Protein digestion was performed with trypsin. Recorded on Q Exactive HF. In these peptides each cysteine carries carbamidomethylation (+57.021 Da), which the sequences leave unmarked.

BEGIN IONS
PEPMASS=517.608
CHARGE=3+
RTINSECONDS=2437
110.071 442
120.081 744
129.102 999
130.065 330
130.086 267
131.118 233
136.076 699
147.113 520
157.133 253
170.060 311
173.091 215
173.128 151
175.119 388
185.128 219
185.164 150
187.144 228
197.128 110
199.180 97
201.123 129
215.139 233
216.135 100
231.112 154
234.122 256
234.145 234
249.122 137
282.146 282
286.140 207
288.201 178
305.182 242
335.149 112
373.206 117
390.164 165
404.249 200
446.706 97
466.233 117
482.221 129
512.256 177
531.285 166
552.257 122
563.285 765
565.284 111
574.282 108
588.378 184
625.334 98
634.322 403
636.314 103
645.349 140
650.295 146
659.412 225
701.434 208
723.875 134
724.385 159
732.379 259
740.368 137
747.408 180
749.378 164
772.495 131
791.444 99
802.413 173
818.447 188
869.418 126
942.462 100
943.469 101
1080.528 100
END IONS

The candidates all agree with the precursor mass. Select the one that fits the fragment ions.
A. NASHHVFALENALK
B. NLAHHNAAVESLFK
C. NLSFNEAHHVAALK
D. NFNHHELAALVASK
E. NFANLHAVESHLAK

Best fit: D

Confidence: almost certain
Identified fragments:
110.071 immonium H
120.081 immonium F
129.102 y1-H2O
130.086 y1-NH3
147.113 y1
216.135 y2-H2O
234.122 a2
234.145 y2
305.182 y3
390.164 b6(2+)
404.249 y4
446.706 b7(2+)
482.221 b8(2+)
565.284 b10-H2O(2+)
574.282 b10(2+)
588.378 y6
645.349 y12(2+)
659.412 y7
772.495 y8
Likely also present: MQKEITALAPSTMK (3+), giving y4 466.233, y5 563.285, y6 634.322, y7 747.408, b7 802.413, y8 818.447